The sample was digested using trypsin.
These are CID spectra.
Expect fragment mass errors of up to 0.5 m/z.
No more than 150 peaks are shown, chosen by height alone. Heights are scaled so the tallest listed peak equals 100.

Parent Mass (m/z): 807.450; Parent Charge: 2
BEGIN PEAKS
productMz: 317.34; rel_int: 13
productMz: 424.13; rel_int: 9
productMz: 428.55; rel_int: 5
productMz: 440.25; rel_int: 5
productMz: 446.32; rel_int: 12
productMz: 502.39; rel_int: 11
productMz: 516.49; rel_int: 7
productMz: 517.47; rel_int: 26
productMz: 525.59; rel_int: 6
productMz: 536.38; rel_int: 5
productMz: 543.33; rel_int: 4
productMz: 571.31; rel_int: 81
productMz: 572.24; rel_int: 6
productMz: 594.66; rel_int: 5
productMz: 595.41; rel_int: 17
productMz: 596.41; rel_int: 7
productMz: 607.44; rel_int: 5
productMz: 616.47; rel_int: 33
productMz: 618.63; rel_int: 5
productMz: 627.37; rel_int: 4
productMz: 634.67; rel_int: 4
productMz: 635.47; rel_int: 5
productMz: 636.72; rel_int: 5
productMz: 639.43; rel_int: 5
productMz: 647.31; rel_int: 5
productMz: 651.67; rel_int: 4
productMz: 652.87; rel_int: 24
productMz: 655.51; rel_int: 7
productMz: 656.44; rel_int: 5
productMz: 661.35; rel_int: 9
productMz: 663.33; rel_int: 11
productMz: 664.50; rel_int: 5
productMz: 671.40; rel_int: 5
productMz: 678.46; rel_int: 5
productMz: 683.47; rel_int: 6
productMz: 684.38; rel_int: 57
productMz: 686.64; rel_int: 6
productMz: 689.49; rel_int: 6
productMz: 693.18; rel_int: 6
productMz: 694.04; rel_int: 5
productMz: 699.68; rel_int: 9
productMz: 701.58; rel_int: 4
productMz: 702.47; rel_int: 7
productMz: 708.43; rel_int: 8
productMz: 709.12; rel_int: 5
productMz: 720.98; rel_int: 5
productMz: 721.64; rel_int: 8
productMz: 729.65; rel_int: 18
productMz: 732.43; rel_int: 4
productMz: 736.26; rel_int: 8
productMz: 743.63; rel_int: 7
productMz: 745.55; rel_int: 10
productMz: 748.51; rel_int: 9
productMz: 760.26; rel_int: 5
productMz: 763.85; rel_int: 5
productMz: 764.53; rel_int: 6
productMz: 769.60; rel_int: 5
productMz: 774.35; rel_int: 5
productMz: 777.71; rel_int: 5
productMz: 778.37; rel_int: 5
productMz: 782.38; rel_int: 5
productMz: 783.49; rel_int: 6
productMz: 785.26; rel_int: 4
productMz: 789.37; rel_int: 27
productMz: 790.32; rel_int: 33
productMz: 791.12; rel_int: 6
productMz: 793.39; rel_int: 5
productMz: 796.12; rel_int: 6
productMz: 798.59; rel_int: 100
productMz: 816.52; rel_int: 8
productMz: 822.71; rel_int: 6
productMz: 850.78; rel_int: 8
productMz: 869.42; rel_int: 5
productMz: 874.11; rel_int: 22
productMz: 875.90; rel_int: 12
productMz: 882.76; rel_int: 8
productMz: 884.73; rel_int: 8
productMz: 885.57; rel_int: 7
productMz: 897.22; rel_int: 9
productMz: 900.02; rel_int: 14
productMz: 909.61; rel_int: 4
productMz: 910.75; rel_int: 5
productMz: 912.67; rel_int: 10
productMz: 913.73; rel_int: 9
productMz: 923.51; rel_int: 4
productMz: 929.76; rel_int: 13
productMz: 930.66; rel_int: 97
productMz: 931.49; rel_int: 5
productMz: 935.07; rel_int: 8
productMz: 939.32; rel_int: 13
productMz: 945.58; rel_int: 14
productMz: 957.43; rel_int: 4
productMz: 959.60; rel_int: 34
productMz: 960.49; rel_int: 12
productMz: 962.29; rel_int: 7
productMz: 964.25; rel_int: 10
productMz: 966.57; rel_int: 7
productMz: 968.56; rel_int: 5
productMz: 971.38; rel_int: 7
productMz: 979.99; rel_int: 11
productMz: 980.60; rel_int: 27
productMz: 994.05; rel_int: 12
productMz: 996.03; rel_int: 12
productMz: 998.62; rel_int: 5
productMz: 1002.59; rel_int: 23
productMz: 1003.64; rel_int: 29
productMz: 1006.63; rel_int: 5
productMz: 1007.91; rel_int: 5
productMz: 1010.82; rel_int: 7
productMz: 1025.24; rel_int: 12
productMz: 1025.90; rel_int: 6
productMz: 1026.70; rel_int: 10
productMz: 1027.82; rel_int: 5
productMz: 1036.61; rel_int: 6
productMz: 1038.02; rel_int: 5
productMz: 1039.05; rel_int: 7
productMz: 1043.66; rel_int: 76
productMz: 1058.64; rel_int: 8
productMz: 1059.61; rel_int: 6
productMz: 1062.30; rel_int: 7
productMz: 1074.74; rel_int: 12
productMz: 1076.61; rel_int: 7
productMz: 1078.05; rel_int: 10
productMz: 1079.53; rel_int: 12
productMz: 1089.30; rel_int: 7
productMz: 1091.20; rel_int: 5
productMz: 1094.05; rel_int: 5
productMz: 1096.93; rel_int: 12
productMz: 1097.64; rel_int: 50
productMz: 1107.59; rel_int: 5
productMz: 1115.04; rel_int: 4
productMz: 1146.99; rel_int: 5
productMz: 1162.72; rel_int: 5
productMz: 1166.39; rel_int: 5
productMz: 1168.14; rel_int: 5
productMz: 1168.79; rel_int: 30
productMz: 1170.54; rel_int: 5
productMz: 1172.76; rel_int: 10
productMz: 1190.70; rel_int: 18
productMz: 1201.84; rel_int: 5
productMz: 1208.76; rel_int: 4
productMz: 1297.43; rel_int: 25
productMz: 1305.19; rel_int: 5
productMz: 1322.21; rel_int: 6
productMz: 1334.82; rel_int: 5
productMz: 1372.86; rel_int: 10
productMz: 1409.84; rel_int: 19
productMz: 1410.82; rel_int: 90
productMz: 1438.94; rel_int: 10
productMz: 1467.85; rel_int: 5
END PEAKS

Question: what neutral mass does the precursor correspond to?
The value is 1612.885 Da, the product of (m/z − 1.00728) and 2.

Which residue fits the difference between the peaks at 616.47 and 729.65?
A gap of 113.18 fits leucine or isoleucine (L/I), residue mass 113.08.

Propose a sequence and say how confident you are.
[Gln->pyro-Glu]-QVVNFINSIVAEIGK
Conf.: 99%

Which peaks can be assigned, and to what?
798.59 → prec-H2O²⁺
930.66 → y9
1410.82 → b13
571.31 → b5
1043.66 → y10
684.38 → b6
1097.64 → b10
616.47 → y6
1168.79 → b11
980.60 → b9-H2O
517.47 → y5
652.87 → y12²⁺
1190.70 → y11
729.65 → y7
317.34 → y3
1079.53 → b10-H2O
446.32 → y4
1172.76 → y11-H2O
1026.70 → y10-NH3
424.13 → b4
816.52 → y8
572.24 → b5 13C
931.49 → y9 13C
998.62 → b9
1467.85 → b14
1027.82 → y10-NH3 13C
543.33 → a5

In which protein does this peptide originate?
Polyribonucleotide nucleotidyltransferase (pnp, A0A1M6CEG3, Butyrivibrio fibrisolvens), residues 212 to 226.

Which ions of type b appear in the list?
b4, b5, b6, b9, b10, b11, b13 and b14.

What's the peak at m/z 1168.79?
The annotation at m/z 1168.79 is b11, which stands for the first 11 residues (QVVNFINSIVA), charge 1+.

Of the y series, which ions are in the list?
y3, y4, y5, y6, y7, y8, y9, y10, y11 and y12.